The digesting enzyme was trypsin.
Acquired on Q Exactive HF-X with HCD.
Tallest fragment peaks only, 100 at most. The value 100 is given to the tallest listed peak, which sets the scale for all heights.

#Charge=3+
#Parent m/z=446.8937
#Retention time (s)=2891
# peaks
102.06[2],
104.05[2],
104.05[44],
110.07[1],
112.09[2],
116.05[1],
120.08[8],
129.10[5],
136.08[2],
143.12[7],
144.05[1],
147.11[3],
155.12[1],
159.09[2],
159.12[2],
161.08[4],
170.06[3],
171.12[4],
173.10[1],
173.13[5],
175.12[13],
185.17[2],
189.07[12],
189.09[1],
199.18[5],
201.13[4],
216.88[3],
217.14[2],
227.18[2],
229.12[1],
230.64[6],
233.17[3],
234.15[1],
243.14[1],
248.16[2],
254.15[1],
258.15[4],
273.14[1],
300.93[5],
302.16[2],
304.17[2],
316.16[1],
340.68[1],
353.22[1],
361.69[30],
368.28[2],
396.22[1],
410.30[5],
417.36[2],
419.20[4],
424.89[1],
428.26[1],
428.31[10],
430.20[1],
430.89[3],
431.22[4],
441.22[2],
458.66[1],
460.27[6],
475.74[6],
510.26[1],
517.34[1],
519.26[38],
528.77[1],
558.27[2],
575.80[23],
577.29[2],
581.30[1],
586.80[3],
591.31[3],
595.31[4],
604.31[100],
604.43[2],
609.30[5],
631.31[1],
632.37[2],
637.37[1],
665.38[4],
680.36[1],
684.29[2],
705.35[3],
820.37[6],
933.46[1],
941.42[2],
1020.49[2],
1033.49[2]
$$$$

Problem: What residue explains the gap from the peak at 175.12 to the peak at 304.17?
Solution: The residue mass of glutamate (E) is 129.04, which matches the gap of 129.05.

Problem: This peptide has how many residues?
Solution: It contains 11 residues.

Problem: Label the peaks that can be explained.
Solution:
175.12: y1 +R
304.17: y2 +E
460.27: y3 +R
230.64: y3++
361.69: y5++ +FD
419.20: y6++ +D
475.74: y7++ +L
519.26: y8++ +S
575.80: y9++ +L
604.31: y10++ +G
189.07: b2 +MG
302.16: b3 +L
558.27: y4-NH3
705.35: y5-NH3
820.37: y6-NH3
933.46: y7-NH3
1020.49: y8-NH3
510.26: y8-H2O++
595.31: y10-H2O++
161.08: a2
441.22: p-NH3+++
143.12: internal GL-CO
171.12: internal GL
173.13: internal LS-CO
201.13: internal LS
229.12: internal LD
258.15: internal GLS
102.06: immonium E
104.05: immonium M
112.09: immonium R-NH3
120.08: immonium F

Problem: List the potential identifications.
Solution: MGLSLDFDRER
Chance of being right: 99%

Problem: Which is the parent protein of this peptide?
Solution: Valine--tRNA ligase (valS, A0AB35FX62, Leuconostoc gelidum), residues 141 to 151 (shared; other genes: 1).